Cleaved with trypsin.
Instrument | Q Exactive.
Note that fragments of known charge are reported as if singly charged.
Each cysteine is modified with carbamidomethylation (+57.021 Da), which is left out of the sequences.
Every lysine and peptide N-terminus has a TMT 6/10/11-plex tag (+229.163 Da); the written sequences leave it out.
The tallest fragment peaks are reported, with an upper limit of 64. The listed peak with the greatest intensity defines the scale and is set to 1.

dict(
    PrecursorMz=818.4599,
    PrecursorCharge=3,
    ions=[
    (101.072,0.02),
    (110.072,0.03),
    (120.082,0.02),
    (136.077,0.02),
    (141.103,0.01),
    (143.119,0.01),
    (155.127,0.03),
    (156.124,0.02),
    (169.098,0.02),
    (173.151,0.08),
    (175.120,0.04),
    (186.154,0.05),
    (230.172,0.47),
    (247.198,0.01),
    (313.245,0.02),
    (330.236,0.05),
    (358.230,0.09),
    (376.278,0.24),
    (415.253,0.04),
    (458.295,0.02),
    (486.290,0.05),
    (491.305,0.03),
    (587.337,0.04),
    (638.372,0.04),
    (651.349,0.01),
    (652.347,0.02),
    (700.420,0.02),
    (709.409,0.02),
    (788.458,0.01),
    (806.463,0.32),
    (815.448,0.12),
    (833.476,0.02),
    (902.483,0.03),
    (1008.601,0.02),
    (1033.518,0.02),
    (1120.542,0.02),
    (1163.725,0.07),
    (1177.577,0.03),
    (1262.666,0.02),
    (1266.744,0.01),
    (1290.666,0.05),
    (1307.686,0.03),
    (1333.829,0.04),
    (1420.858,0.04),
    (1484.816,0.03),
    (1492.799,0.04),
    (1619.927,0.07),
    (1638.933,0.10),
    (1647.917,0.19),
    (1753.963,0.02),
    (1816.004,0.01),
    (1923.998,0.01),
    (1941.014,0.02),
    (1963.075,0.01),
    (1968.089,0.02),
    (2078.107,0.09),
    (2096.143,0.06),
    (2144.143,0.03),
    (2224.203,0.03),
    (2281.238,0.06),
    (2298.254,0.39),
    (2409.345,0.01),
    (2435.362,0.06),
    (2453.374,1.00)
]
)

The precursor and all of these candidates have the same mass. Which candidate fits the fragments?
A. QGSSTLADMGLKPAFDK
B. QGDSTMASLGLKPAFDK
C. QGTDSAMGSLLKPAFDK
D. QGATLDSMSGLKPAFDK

D

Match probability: 0.99
Fragment assignments: 101.07 is immonium Q, 120.08 is immonium F, 141.10 is internal PA-CO, 169.10 is internal PA, 230.17 is tag ion, 330.24 is a1, 358.23 is b1, 376.28 is y1, 415.25 is b2, 458.30 is a3, 486.29 is b3, 491.31 is y2, 587.34 is b4, 638.37 is y3, 700.42 is b5, 709.41 is y4, 788.46 is y5-H2O, 806.46 is y5, 815.45 is b6, 902.48 is b7, 1033.52 is b8, 1120.54 is b9, 1163.73 is y6, 1177.58 is b10, 1262.67 is a11, 1290.67 is b11, 1333.83 is y8, 1420.86 is y9, 1619.93 is a12, 1638.93 is y11, 1647.92 is b12, 1753.96 is y12, 1816.00 is b14, 1963.08 is b15, 1968.09 is y14, 2078.11 is b16, 2096.14 is y16, 2453.37 is precursor